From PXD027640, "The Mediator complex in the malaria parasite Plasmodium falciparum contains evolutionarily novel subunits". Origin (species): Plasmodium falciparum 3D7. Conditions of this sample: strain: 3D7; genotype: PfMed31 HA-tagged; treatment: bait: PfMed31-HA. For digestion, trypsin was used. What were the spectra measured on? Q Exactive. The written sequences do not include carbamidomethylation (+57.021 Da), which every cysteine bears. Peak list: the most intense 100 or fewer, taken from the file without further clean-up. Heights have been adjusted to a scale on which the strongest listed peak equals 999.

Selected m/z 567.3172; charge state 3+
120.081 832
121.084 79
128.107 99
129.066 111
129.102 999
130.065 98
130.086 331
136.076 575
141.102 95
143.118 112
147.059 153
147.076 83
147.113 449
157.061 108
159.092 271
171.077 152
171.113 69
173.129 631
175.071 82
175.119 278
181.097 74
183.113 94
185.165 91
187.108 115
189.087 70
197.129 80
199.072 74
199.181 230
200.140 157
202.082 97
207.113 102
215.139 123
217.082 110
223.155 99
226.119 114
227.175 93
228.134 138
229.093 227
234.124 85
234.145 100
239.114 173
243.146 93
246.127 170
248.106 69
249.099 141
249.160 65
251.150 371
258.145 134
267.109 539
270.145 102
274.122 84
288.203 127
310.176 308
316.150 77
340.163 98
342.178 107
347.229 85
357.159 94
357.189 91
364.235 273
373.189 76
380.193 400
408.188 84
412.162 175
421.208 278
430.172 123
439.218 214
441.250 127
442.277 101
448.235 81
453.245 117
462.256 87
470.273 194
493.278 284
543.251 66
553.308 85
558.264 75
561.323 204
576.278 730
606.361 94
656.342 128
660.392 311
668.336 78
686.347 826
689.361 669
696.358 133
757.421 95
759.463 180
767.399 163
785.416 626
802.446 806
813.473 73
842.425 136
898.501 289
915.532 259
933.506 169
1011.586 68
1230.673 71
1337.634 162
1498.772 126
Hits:
1. KNNITDVIILHEYK	secure
Mods: none; Formula: C77H126N20O23; Theoretical neutral mass: 1698.9305 Da; Mass error: -0.4 ppm; Order not fixed by the main ion series: K1-N2, T5-D6
Labelled peaks: 147.113 y1+ | 310.176 y2+ | 439.218 y3+ | 576.278 y4+ | 689.361 y5+ | 802.446 y6+ | 915.532 y7+ | 1230.673 y10+ | 243.146 b2+ | 357.189 b3+ | 470.273 b4+ | 686.347 b6+ | 785.416 b7+ | 898.501 b8+ | 1011.586 b9+ | 129.102 y1-H2O+ | 130.086 y1-NH3+ | 147.076 y2-NH3++ | 421.208 y3-H2O+ | 558.264 y4-H2O+ | 226.119 b2-NH3+ | 340.163 b3-NH3+ | 453.245 b4-NH3+ | 553.308 b5-H2O+ | 668.336 b6-H2O+ | 767.399 b7-H2O+ | 442.277 a4+ | 757.421 a7+ | 316.150 TDV internal | 342.178 NNI internal | 364.235 ILH internal | 380.193 LHE internal | 412.162 HEY-H2O internal | 430.172 HEY internal | 493.278 ILHE internal | 136.076 Imm-Y